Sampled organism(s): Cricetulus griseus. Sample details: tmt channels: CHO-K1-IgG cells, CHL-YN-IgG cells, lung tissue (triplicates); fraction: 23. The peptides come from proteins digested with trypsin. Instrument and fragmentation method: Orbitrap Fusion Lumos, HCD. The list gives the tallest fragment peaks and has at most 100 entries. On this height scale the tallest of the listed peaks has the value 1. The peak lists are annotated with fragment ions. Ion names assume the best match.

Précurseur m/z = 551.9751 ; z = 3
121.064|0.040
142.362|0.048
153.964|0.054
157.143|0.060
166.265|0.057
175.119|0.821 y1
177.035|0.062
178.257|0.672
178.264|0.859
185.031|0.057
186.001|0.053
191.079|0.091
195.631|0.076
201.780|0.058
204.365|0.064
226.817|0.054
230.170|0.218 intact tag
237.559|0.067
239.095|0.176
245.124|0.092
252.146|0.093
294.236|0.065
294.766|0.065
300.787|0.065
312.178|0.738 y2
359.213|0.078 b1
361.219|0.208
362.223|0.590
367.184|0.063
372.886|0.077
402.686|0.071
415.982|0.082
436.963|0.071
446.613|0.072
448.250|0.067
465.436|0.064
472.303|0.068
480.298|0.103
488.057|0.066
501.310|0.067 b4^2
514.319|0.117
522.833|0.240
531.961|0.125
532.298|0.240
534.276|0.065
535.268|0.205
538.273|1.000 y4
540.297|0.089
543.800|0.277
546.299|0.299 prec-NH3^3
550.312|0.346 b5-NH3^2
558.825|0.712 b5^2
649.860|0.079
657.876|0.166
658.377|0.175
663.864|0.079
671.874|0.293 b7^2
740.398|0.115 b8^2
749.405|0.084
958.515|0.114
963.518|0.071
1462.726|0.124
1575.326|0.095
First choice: (+229.16)-EK(+229.16)ERDPEHR
Est. probability: 95%
Runners-up: n/a
Calculated monoisotopic mass: 1652.9000 Da
Precursor mass error: +2.1 ppm
Matched intensity: 41%
Measured neutral mass: 1652.903 Da